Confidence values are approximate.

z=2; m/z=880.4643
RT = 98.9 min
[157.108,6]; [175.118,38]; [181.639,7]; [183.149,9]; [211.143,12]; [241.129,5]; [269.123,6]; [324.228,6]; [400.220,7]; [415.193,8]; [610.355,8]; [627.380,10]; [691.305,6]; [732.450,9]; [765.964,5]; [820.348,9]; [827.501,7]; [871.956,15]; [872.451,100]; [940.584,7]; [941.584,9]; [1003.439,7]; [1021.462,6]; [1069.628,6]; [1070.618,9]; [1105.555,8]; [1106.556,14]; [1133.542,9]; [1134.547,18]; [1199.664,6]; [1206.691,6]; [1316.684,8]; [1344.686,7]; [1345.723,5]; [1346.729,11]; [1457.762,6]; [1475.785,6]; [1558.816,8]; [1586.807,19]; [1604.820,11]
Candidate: REEFEEISIPILER
Posterior probability: 90%
Could also be: -
Mods: none
Mass error: -0.7 ppm
Precursor neutral mass: 1758.914 Da
Order not shown by the fragments: R1-E3, F4-E5, S8-I9, P10-E13
Annotation:
[157.108,6] = y1-H2O; [175.118,38] = y1; [181.639,7] = unassigned; [183.149,9] = unassigned; [211.143,12] = unassigned; [241.129,5] = unassigned; [269.123,6] = b2-NH3; [324.228,6] = int IPI; [400.220,7] = y3-NH3; [415.193,8] = b3; [610.355,8] = y5-NH3; [627.380,10] = y5; [691.305,6] = b5; [732.450,9] = unassigned; [765.964,5] = unassigned; [820.348,9] = b6; [827.501,7] = y7; [871.956,15] = precursor-NH3++; [872.451,100] = unassigned; [940.584,7] = y8; [941.584,9] = unassigned; [1003.439,7] = b8-NH3; [1021.462,6] = unassigned; [1069.628,6] = y9; [1070.618,9] = unassigned; [1105.555,8] = a9; [1106.556,14] = unassigned; [1133.542,9] = b9; [1134.547,18] = unassigned; [1199.664,6] = unassigned; [1206.691,6] = unassigned; [1316.684,8] = unassigned; [1344.686,7] = unassigned; [1345.723,5] = y11; [1346.729,11] = unassigned; [1457.762,6] = y12-NH3; [1475.785,6] = unassigned; [1558.816,8] = unassigned; [1586.807,19] = y13-NH3; [1604.820,11] = unassigned

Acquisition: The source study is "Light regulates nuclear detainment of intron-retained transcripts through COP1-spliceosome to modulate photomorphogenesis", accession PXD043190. Sample from Arabidopsis thaliana. The sample: genotype: DCS2 overexpression (YFP tag); treatment: immunoprecipitation bait DCS2 (YFP tag). Protein digestion was performed with trypsin. The mass spectrometer used was Orbitrap Fusion, with HCD as the fragmentation method.